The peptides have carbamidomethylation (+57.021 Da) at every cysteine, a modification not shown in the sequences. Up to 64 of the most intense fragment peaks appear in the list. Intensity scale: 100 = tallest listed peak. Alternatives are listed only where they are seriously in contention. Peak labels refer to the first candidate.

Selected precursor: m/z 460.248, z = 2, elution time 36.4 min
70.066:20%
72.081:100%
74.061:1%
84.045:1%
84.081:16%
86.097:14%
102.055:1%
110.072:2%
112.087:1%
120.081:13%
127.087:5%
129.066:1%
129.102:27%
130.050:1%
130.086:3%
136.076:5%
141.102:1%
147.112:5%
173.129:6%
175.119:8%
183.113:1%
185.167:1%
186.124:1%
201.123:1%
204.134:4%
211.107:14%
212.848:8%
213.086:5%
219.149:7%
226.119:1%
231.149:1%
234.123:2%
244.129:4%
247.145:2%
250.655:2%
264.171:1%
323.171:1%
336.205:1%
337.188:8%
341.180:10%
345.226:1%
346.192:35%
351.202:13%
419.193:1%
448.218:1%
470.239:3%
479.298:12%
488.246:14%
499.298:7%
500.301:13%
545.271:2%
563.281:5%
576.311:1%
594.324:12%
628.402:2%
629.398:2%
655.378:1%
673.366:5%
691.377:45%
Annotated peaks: 70.066 is immonium P; 72.081 is immonium V; 84.081 is immonium K-NH3; 102.055 is a1; 120.081 is immonium F; 129.102 is y1-H2O; 130.050 is b1; 130.086 is y1-NH3; 147.112 is y1; 186.124 is y2-H2O; 201.123 is a2; 204.134 is y2; 211.107 is b2-H2O; 213.086 is int PD; 244.129 is int DK; 337.188 is y6-H2O(2+); 341.180 is int PDK; 346.192 is y6(2+); 351.202 is y3; 448.218 is int DKFG; 479.298 is y4; 488.246 is int PDKF; 545.271 is int PDKFG; 576.311 is y5-H2O; 594.324 is y5; 673.366 is y6-H2O; 691.377 is y6
Hits:
1) [+42.0106]-SVPDKFGK	99%
Mods: acetylation on the N-terminus | Chemical formula: C42H66N10O13 | Explained intensity: 77% | Backbone bonds with an ion: 7 of 7 | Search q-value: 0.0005

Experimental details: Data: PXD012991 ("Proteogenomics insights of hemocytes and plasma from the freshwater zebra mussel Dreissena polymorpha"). The sample originates from Dreissena polymorpha. Protease: trypsin. Instrument for these spectra: Q Exactive.